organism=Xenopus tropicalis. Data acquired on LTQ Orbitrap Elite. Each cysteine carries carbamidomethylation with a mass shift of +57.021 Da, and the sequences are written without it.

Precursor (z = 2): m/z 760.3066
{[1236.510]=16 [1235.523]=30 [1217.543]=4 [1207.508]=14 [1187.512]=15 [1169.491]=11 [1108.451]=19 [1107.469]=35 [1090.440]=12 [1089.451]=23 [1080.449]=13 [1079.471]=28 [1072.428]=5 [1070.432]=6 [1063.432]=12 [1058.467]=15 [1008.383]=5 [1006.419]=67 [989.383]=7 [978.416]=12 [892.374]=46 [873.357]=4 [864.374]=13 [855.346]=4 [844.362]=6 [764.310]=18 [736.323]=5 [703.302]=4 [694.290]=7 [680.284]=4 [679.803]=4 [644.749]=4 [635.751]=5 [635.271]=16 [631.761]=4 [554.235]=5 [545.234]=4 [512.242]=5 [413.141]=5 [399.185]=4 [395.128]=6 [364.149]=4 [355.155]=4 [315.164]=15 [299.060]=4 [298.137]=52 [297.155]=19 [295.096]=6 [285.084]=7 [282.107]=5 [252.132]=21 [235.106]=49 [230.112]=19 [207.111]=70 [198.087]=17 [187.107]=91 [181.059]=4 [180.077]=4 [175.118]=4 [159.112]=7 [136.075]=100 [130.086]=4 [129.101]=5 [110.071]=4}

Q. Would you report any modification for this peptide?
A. Yes. Modification entry: phosphorylation on S11.

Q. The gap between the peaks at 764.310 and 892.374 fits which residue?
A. The spacing comes out at 128.064. That corresponds to glutamine (Q), residue mass 128.059.

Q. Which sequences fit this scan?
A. YAEDREQNTQS(ph)V
Match confidence: almost certain, 99%

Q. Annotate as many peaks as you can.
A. 136.08 [imm Y]; 187.11 [y2-H3PO4]; 207.11 [a2]; 1006.42 [b8]; 235.11 [b2]; 892.37 [b7]; 1107.47 [b9]; 1235.52 [b10]; 1079.47 [a9]; 1089.45 [b9-H2O]; 230.11 [internal TQ]; 764.31 [b6]; 1236.51 [b10 iso1]; 635.27 [b5]; 315.16 [y3-H3PO4]; 1187.51 [y10-H3PO4]; 864.37 [a7]; 1090.44 [b9-NH3]; 978.42 [a8]; 285.08 [y2]; 989.38 [b8-NH3]; 395.13 [y3-H2O]; 736.32 [a6]; 413.14 [y3]; 554.24 [b9++]; 364.15 [b3]; 545.23 [b9-H2O++]

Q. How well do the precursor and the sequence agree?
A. Error in ppm: -0.1 (calculated m/z 760.3067).